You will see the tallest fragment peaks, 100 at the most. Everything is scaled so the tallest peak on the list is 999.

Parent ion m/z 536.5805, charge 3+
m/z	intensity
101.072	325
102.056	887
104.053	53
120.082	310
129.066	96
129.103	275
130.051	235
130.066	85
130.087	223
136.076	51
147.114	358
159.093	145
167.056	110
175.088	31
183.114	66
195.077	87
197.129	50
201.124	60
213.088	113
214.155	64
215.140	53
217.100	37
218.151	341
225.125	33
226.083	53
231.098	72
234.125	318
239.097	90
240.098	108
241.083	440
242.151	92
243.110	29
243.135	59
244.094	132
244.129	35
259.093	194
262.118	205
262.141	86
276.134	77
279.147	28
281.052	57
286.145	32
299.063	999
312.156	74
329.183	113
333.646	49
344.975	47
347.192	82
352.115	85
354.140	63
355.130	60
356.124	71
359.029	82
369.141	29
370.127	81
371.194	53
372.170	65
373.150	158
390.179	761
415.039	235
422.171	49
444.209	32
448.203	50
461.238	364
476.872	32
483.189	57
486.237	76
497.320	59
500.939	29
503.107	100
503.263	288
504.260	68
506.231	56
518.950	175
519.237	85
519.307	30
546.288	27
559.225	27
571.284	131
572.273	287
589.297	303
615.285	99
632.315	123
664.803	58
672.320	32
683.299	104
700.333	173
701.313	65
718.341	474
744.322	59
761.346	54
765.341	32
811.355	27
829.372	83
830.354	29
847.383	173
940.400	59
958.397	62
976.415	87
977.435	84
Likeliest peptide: NFQLEEEEQNEAK
Assignment confidence: 99%
Modifications: none
Formula: C67H102N18O28
Calculated mass: 1606.7111 Da
Matched intensity: 64%
Backbone bonds with an ion: 10 of 12
Order not fixed by the main ion series: N1-F2
Labelled peaks:
  147.114 y1
  218.151 y2
  347.192 y3
  461.238 y4
  589.297 y5
  718.341 y6
  847.383 y7
  262.118 b2
  390.179 b3
  503.263 b4
  761.346 b6
  129.103 y1-H2O
  130.087 y1-NH3
  201.124 y2-NH3
  329.183 y3-H2O
  444.209 y4-NH3
  571.284 y5-H2O
  572.273 y5-NH3
  286.145 y5-H2O 2+
  700.333 y6-H2O
  701.313 y6-NH3
  829.372 y7-H2O
  830.354 y7-NH3
  664.803 y11-H2O 2+
  372.170 b3-H2O
  373.150 b3-NH3
  486.237 b4-NH3
  615.285 b5-NH3
  744.322 b6-NH3
  234.125 a2
  214.155 internal QL-CO
  215.140 internal LE-CO
  225.125 internal LE-H2O
  226.083 internal NE-H2O
  231.098 internal EE-CO
  241.083 internal EE-H2O
  242.151 internal QL
  243.110 internal QN
  243.135 internal LE
  244.094 internal NE
  259.093 internal EE
  276.134 internal FQ
  371.194 internal QLE
  101.072 immonium Q
  102.056 immonium E
  120.082 immonium F

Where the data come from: Source species: Homo sapiens. Sample conditions: material: colorectal tissue, microdissected cells (FFPE); clinical group: adenoma. Cleavage enzyme: trypsin. Spectra were acquired by HCD fragmentation.